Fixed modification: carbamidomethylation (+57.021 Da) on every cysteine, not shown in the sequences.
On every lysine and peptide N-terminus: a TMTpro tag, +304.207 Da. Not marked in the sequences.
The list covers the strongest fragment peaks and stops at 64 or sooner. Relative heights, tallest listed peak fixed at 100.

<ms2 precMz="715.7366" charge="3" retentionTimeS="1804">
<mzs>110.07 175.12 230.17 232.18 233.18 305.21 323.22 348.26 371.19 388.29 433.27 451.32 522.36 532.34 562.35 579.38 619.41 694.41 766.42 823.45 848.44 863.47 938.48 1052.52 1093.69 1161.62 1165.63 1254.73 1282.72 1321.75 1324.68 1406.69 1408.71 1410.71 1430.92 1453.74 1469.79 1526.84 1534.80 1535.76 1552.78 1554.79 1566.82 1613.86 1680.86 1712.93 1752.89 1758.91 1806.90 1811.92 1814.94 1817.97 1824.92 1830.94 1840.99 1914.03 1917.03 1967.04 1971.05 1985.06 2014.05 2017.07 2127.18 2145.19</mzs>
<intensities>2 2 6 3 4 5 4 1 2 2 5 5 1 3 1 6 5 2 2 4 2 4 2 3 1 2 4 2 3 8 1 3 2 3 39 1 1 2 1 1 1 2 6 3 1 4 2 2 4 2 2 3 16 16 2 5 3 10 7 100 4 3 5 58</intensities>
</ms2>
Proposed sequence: QVEKNDEDQK
Probability correct: 90%
Other candidates: none
Molecular formula: C73[13C]21H156N18[15N]6O31
Mass error: -0.7 ppm
Protein match: Neuromodulin (Gap43, P07936)
Species: Rattus norvegicus
Neutral mass: 2144.188 Da
Marked peaks: 305.21: whole tag, 433.27: b1, 451.32: y1, 532.34: b2, 562.35: y2-NH3, 579.38: y2, 694.41: y3, 823.45: y4, 938.48: y5, 1052.52: y6, 1093.69: b4, 1566.82: b8, 1613.86: y8, 1712.93: y9, 2145.19: precursor

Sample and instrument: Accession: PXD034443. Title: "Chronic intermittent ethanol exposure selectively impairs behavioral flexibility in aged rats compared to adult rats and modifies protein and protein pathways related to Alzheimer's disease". Species: Rattus norvegicus. Recorded for this sample: material: hippocampus; time: aged (70 weeks old at start); tmt mix: ethanol gavage and water gavage rats; fraction: 22. The protease used was trypsin. The instrument in this experiment was Q Exactive HF.